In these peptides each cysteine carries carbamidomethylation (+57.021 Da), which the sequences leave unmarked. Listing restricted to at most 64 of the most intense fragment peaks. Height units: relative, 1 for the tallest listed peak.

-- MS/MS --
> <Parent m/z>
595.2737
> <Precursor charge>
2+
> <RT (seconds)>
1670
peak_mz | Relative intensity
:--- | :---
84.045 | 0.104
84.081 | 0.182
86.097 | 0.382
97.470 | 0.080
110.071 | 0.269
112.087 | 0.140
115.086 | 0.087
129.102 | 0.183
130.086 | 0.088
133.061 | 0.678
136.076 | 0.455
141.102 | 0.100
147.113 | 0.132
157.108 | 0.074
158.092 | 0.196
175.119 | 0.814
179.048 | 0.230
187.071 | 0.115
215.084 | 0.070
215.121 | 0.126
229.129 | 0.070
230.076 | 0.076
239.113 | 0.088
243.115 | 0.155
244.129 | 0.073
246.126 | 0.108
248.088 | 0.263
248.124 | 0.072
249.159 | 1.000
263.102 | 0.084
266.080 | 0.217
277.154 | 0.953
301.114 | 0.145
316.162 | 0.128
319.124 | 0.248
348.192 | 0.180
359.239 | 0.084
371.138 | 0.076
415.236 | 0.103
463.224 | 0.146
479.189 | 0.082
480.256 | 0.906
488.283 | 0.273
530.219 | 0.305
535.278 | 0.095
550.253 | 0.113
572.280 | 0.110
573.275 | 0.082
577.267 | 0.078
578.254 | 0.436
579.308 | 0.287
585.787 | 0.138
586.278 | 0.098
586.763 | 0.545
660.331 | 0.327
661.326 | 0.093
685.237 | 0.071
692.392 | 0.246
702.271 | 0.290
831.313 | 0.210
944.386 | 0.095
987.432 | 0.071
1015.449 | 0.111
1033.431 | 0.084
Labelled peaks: 175.12 -> y1 +R, 359.24 -> y3 +LA, 488.28 -> y4 +E, 660.33 -> y6 +GD, 1033.43 -> y9 +EED, 530.22 -> b4, 702.27 -> b6 +GD, 831.31 -> b7 +E, 944.39 -> b8 +L, 1015.45 -> b9 +A, 157.11 -> y1-H2O, 158.09 -> y1-NH3, 229.13 -> y2-NH3, 685.24 -> b6-NH3, 987.43 -> a9, 586.28 -> precursor-H2O²⁺, 586.76 -> precursor-NH3²⁺, 84.05 -> immonium E-H2O, 86.10 -> immonium L/I, 112.09 -> immonium R-NH3
Rank 1: REEDGDELAR (secure)
Chemical formula: C46H76N16O21
Monoisotopic mass: 1188.5371 Da
Mass error: -3.6 ppm
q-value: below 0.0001
Source protein: Oxygen-dependent coproporphyrinogen-III oxidase, mitochondrial (Cpox, P36552)
Protein positions: 105-114
Protein's organism: Mus musculus
Neutral mass: 1188.533 Da
Residues the ladder does not order: E2-D4, G5-D6

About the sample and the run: The biological material was derived from Mus musculus. Recorded for this sample: genotype: wild type. Proteins were digested with trypsin. How were the spectra acquired? On Q Exactive Plus, using HCD.